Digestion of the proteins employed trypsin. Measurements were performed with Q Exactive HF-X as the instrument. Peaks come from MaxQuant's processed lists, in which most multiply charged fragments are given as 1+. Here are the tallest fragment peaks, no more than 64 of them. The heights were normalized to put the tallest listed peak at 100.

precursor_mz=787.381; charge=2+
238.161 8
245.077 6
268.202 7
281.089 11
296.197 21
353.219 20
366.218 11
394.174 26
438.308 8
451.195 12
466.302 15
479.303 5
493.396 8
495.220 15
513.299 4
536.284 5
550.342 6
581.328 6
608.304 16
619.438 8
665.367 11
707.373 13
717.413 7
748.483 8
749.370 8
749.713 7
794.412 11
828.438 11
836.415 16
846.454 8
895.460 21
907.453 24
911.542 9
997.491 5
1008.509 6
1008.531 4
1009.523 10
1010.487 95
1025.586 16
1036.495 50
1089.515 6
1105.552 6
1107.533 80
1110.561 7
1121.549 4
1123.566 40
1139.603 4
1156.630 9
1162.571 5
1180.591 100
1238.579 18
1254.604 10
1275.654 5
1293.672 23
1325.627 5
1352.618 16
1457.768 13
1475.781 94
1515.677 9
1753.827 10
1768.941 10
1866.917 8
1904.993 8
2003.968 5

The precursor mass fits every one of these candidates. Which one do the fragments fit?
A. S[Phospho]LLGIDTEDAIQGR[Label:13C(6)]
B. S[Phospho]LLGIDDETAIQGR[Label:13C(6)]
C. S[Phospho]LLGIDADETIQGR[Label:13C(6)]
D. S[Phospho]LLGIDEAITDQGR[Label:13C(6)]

Candidate A. The counts of b and y ions that match are 14 for A, 12 for B, 11 for C and 10 for D.

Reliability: 0.99
Labelled peaks: 238.161 is y2+ | 366.218 is y3+ | 479.303 is y4+ | 550.342 is y5+ | 665.367 is y6+ | 794.412 is y7+ | 895.460 is y8+ | 1010.487 is y9+ | 1123.566 is y10+ | 1180.591 is y11+ | 1293.672 is y12+ | 281.089 is b2+ | 394.174 is b3+ | 451.195 is b4+ | 1105.552 is y10-H2O+ | 1162.571 is y11-H2O+ | 1275.654 is y12-H2O+ | 296.197 is b3-H3PO4+ | 353.219 is b4-H3PO4+ | 466.302 is b5-H3PO4+ | 581.328 is b6-H3PO4+ | 997.491 is b10-H3PO4+ | 1110.561 is b11-H3PO4+ | 245.077 is internal ED